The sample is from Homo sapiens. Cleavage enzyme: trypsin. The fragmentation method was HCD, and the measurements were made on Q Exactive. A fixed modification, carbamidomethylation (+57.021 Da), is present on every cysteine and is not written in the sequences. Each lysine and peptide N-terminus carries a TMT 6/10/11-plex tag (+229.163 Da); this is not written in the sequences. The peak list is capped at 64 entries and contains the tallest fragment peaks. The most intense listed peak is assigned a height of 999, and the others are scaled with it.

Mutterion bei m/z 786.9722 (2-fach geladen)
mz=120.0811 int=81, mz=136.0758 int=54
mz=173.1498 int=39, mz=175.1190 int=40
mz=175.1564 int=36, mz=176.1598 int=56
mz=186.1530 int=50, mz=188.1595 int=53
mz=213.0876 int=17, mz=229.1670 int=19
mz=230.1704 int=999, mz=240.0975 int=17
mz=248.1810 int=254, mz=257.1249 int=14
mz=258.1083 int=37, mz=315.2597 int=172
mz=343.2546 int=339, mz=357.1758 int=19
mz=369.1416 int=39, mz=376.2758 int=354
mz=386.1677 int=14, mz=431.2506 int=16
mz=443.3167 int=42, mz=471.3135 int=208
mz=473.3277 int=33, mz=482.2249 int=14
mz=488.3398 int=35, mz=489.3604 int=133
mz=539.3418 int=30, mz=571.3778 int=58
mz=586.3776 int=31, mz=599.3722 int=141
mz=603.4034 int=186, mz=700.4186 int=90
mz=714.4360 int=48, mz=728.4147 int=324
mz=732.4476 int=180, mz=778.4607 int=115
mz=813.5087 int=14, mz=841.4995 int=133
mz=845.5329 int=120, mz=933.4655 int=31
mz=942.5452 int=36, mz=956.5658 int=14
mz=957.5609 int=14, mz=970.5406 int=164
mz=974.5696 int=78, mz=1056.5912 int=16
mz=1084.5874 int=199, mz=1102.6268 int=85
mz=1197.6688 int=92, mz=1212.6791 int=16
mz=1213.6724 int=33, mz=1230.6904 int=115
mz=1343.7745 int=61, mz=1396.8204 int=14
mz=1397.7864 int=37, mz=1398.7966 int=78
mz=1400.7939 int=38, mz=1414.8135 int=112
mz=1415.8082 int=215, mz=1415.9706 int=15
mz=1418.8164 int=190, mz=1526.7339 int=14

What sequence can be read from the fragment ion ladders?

Precursor record: m/z 786.9722 | charge 2+ | neutral mass 1571.930 Da.

y-ion series, C-terminus onward, starting at 19.018 (water plus a proton):
y1 376.2758: +357.2580 = K(+229.16)
y2 489.3604: +113.0846 = L/I
y3 603.4034: +114.0430 = N
y4 732.4476: +129.0442 = E
y5 845.5329: +113.0853 = L/I
y6 974.5696: +129.0367 = E
y7 1102.6268: +128.0572 = Q
y8 1230.6904: +128.0636 = Q
Last y -> MH+ (whole peptide): 342.25 = L/I with the terminal +229.16

b ladder, starting at 1.007 for a proton, read from the N-terminus:
b1 343.2546: +342.2473 = L/I with the terminal +229.16
b2 471.3135: +128.0589 = Q
b3 599.3722: +128.0587 = Q
b4 728.4147: +129.0425 = E
b5 841.4995: +113.0848 = L/I
b6 970.5406: +129.0411 = E
b7 1084.5874: +114.0468 = N
b8 1197.6688: +113.0814 = L/I
Whole peptide (MH+, less water) minus the last b ion: 357.26 = K(+229.16)

Peptide matched to the spectrum: LQQEIENLK, computed mass 1571.929 Da. Note that the steps do not separate L from I.

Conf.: probable
Could also be: LQQELENLK, unlikely
Matched peaks, assuming the first: 230.1704 -> cleaved tag, 240.0975 -> int(QE-18), 257.1249 -> int(QQ), 258.1083 -> int(QE), 315.2597 -> a(1), 343.2546 -> b(1), 357.1758 -> int(IEN), 376.2758 -> y(1), 386.1677 -> int(QQE), 443.3167 -> a(2), 471.3135 -> b(2), 489.3604 -> y(2), 571.3778 -> a(3), 586.3776 -> y(3)-17, 599.3722 -> b(3), 603.4034 -> y(3), 700.4186 -> a(4), 714.4360 -> y(4)-18, 728.4147 -> b(4), 732.4476 -> y(4), 778.4607 -> prec-17(2+), 813.5087 -> a(5), 841.4995 -> b(5), 845.5329 -> y(5), 942.5452 -> a(6), 956.5658 -> y(6)-18, 957.5609 -> y(6)-18 M+1, 970.5406 -> b(6), 974.5696 -> y(6), 1056.5912 -> a(7), 1084.5874 -> b(7), 1102.6268 -> y(7), 1197.6688 -> b(8), 1212.6791 -> y(8)-18, 1213.6724 -> y(8)-17, 1230.6904 -> y(8)